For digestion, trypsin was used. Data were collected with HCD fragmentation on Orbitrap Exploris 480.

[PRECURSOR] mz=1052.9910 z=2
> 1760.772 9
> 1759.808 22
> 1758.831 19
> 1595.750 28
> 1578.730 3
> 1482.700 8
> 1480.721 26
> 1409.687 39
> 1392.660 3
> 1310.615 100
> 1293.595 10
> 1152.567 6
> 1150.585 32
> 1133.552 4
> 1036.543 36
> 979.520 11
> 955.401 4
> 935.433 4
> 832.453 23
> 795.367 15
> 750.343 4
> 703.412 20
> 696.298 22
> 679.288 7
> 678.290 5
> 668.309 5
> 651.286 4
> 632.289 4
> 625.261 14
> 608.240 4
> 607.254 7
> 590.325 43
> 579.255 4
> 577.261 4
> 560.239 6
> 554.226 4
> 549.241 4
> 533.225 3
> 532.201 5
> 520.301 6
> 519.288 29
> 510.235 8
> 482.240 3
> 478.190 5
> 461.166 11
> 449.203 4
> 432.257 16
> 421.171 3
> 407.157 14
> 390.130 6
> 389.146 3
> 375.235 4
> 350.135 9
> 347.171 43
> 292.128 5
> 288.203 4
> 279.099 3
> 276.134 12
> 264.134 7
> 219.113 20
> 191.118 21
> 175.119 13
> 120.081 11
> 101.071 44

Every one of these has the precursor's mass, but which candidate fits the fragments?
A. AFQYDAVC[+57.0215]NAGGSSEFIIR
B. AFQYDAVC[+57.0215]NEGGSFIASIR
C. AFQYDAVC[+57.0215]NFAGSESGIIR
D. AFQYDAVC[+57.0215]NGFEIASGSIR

The answer is D.

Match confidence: 0.99
Fragment annotation: {"Q immonium": 101.071, "F immonium": 120.081, "y1": 175.119, "a2": 191.118, "b2": 219.113, "int(QY-CO)": 264.134, "int(FQ)": 276.134, "int(YD)": 279.099, "y2": 288.203, "int(QY)": 292.128, "b3": 347.171, "int(YDA)": 350.135, "y3": 375.235, "int(QYD)": 407.157, "y4": 432.257, "int(YDAV)": 449.203, "int(QYDA)": 478.190, "a4": 482.240, "b4": 510.235, "y5": 519.288, "int(FQYD)": 554.226, "y6": 590.325, "b5-H2O": 607.254, "b5-NH3": 608.240, "b5": 625.261, "b6-H2O": 678.290, "b6": 696.298, "y7": 703.412, "b7": 795.367, "y8": 832.453, "y17-NH3++": 935.433, "b8": 955.401, "y9": 979.520, "y10": 1036.543, "y11-NH3": 1133.552, "y11": 1150.585, "y12-NH3": 1293.595, "y12": 1310.615, "y13-NH3": 1392.660, "y13": 1409.687, "y14": 1480.721, "y15-NH3": 1578.730, "y15": 1595.750}